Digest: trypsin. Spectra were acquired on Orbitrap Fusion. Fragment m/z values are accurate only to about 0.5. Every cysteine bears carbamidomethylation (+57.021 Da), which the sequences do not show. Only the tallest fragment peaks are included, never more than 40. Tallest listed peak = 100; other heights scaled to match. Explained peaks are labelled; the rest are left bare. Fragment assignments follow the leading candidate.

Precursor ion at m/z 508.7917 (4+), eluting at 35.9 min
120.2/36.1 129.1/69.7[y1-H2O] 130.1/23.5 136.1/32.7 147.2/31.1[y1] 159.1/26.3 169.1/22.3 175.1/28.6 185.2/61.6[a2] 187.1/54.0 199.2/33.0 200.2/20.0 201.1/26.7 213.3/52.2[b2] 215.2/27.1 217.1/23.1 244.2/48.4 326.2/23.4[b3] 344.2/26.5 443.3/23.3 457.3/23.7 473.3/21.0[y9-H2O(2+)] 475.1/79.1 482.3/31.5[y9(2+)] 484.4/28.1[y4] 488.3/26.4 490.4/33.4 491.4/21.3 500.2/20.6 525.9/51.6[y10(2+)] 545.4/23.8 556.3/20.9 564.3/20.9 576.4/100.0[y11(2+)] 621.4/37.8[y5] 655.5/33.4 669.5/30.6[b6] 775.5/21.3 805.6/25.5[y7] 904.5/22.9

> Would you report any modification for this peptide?
The answer is no.

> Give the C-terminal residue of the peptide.
It is lysine (K).

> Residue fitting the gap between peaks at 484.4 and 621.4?
Taking the difference yields 137.0, in agreement with histidine (H), residue mass 137.1.

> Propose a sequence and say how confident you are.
{"VIILDDVITSGTAIHHSIK": 0.99}

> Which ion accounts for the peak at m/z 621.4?
The signal at m/z 621.4 is annotated y5: the last 5 residues (HHSIK), charge 1+.

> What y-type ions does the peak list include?
y1, y4, y5, y7, y9, y10 and y11.

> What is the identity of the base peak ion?
That peak, m/z 576.4, is y11(2+): the last 11 residues (TSGTAIHHSIK), charge 2+.

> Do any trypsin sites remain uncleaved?
No.